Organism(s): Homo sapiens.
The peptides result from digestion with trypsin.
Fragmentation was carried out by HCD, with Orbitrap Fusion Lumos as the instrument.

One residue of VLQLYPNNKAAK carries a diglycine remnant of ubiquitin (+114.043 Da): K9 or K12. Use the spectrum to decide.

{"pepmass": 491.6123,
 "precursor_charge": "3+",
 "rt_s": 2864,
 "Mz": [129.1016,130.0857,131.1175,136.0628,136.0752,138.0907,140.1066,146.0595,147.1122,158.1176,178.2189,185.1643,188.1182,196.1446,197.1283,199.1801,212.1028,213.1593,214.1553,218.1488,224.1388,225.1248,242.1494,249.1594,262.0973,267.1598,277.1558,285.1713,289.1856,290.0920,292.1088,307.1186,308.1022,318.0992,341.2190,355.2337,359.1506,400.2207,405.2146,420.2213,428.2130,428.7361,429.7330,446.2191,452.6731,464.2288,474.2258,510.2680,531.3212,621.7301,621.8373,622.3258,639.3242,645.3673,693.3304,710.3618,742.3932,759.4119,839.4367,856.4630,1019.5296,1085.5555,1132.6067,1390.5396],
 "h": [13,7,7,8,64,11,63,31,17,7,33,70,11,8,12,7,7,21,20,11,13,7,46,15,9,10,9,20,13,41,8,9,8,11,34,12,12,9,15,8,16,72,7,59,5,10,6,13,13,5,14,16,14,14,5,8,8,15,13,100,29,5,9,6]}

For y1+ at 147.1122, y2+ at 218.1488 and y3+ at 289.1856, K9 gives a match and placement on K12 gives none. The residue carrying it is K9: VLQLYPNNK[GG]AAK.

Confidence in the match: high
Ion assignments: y1+ +K at 147.11, y2+ +A at 218.15, y3+ +A at 289.19, y4+ +K[GG] at 531.32, y5+ +N at 645.37, y6+ +N at 759.41, y7+ +P at 856.46, y7++ at 428.74, y8+ +Y at 1019.53, y8++ at 510.27, y9+ +L at 1132.61, b2+ +VL at 213.16, b3+ +Q at 341.22, y1-H2O+ at 129.10, y1-NH3+ at 130.09, y6-NH3+ at 742.39, y7-NH3+ at 839.44, y7-NH3++ at 420.22, y10-NH3++ at 622.33, a2+ at 185.16, int. PN at 212.10, int. LQ-CO at 214.16, int. LQ at 242.15, int. LY-CO at 249.16, int. LY at 277.16, int. LQL at 355.23, int. QLY at 405.21, int. PNNK[GG]A at 639.32, int. PNNK[GG]AA at 710.36, Imm-Y at 136.08